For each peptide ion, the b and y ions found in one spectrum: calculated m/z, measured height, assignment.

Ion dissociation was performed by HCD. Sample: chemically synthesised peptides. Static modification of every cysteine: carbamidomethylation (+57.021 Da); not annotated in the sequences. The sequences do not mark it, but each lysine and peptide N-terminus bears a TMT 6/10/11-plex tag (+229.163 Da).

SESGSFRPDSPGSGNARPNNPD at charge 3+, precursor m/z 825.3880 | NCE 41
- 231.0975, 44 "y2"
- 317.2022, 13 "b1"
- 345.1405, 6 "y3"
- 446.2448, 17 "b2"
- 490.7536, 25 "b7^2+"
- 533.2769, 8 "b3"
- 556.2361, 10 "y5"
- 590.2983, 18 "b4"
- 596.7935, 100 "b9^2+"
- 640.3094, 17 "b10^2+"
- 677.3303, 34 "b5"
- 712.3373, 4 "y6"
- 717.3466, 6 "b12^2+"
- 760.8625, 3 "b13^2+"
- 783.3744, 5 "y7"
- 789.3733, 7 "b14^2+"
- 824.3987, 12 "b6"
- 825.8826, 1 "y16^2+"
- 846.3948, 10 "b15^2+"
- 881.9133, 6 "b16^2+"
- 897.4173, 2 "y8"
- 942.9328, 2 "y18^2+"
- 954.4388, 5 "y9"
- 980.4999, 2 "b7"
- 1014.9595, 4 "y20^2+"
- 1041.4708, 4 "y10"
- 1079.4808, 2 "y21^2+"
- 1098.4923, 9 "y11"
- 1192.5796, 4 "b9"
- 1195.5450, 19 "y12"
- 1282.5770, 36 "y13"
- 1397.6040, 2 "y14"
- 1494.6567, 10 "y15"

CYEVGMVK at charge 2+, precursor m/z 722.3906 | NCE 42
- 376.2757, 68 "y1"
- 390.2009, 82 "b1"
- 475.3441, 25 "y2"
- 553.2642, 35 "b2"
- 606.3846, 7 "y3"
- 663.4061, 35 "y4"
- 682.3068, 100 "b3"
- 762.4745, 16 "y5"
- 781.3752, 23 "b4"
- 838.3967, 52 "b5"
- 891.5171, 10 "y6"
- 969.4371, 15 "b6"

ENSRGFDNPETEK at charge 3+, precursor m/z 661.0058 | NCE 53
- 358.6981, 28 "b4^2+"
- 359.2128, 100 "b1"
- 376.2757, 87 "y1"
- 387.2088, 16 "b5^2+"
- 460.7430, 5 "b6^2+"
- 473.2557, 77 "b2"
- 505.3183, 39 "y2"
- 518.2565, 59 "b7^2+"
- 560.2878, 46 "b3"
- 575.2780, 10 "b8^2+"
- 606.3660, 36 "y3"
- 623.8043, 3 "b9^2+"
- 716.3889, 4 "b4"
- 735.4086, 13 "y4"
- 832.4614, 13 "y5"
- 920.4788, 2 "b6"
- 946.5043, 4 "y6"
- 1035.5057, 14 "b7"
- 1149.5486, 5 "b8"

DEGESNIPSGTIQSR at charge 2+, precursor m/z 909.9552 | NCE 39
- 175.1190, 33 "y1"
- 262.1510, 11 "y2"
- 345.1971, 53 "b1"
- 390.2096, 7 "y3"
- 474.2397, 26 "b2"
- 503.2936, 7 "y4"
- 531.2612, 20 "b3"
- 604.3413, 3 "y5"
- 660.3038, 41 "b4"
- 661.3628, 5 "y6"
- 747.3358, 30 "b5"
- 748.3948, 6 "y7"
- 845.4476, 42 "y8"
- 861.3788, 100 "b6"
- 958.5316, 9 "y9"
- 974.4628, 23 "b7"
- 1072.5746, 5 "y10"
- 1158.5476, 1 "b9"
- 1159.6066, 12 "y11"
- 1215.5691, 1 "b10"
- 1288.6492, 2 "y12"
- 1316.6167, 1 "b11"
- 1345.6707, 9 "y13"
- 1474.7133, 11 "y14"
- 1644.7914, 4 "b14"

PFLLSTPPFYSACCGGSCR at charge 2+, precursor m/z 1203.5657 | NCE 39
- 175.1190, 13 "y1"
- 335.1496, 4 "y2"
- 474.2914, 85 "b2"
- 479.2031, 4 "y4"
- 536.2245, 8 "y5"
- 587.3754, 100 "b3"
- 696.2552, 9 "y6"
- 700.4595, 56 "b4"
- 759.7997, 6 "y13^2+"
- 787.4915, 39 "b5"
- 856.2858, 4 "y7"
- 888.5392, 20 "b6"
- 927.3230, 6 "y8"
- 1014.3550, 9 "y9"
- 1421.5396, 5 "y12"
- 1518.5923, 38 "y13"
- 1619.6399, 4 "y14"
- 1706.6720, 7 "y15"

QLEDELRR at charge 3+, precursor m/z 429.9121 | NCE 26
- 175.1190, 17 "y1"
- 222.6557, 55 "y3^2+"
- 287.1770, 100 "y4^2+"
- 344.6905, 39 "y5^2+"
- 358.2288, 15 "b1"
- 465.7538, 3 "y7^2+"
- 471.3128, 16 "b2"
- 557.3087, 24 "b7^2+"
- 600.3555, 20 "b3"
- 715.3824, 56 "b4"
- 844.4250, 22 "b5"

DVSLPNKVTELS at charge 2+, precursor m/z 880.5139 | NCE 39
- 345.1971, 99 "b1"
- 444.2656, 42 "b2"
- 531.2976, 100 "b3"
- 606.8713, 45 "b7^2+"
- 644.3817, 66 "b4"
- 656.4055, 28 "b8^2+"
- 706.9293, 30 "b9^2+"
- 771.4506, 47 "b10^2+"
- 827.9926, 12 "b11^2+"
- 855.4774, 11 "b6"
- 905.5505, 5 "y6"
- 1019.5934, 4 "y7"
- 1116.6462, 34 "y8"
- 1212.7352, 3 "b7"
- 1229.7302, 4 "y9"
- 1316.7623, 4 "y10"

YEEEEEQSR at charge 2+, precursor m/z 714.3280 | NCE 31
- 175.1190, 41 "y1"
- 262.1510, 12 "y2"
- 390.2096, 66 "y3"
- 393.2336, 43 "b1"
- 519.2521, 57 "y4"
- 522.2761, 37 "b2"
- 648.2947, 38 "y5"
- 651.3187, 47 "b3"
- 777.3373, 36 "y6"
- 780.3613, 68 "b4"
- 906.3799, 45 "y7"
- 909.4039, 96 "b5"
- 1035.4225, 59 "y8"
- 1038.4465, 100 "b6"
- 1166.5051, 41 "b7"
- 1253.5371, 34 "b8"

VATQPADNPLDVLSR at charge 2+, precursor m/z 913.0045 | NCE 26
- 329.2386, 3 "b1"
- 400.2757, 2 "b2"
- 474.3035, 4 "y4"
- 501.3234, 2 "b3"
- 629.3820, 5 "b4"
- 913.5101, 100 "y8"
- 1196.6270, 3 "y11"
- 1351.7056, 1 "b11"
- 1496.7704, 1 "y14"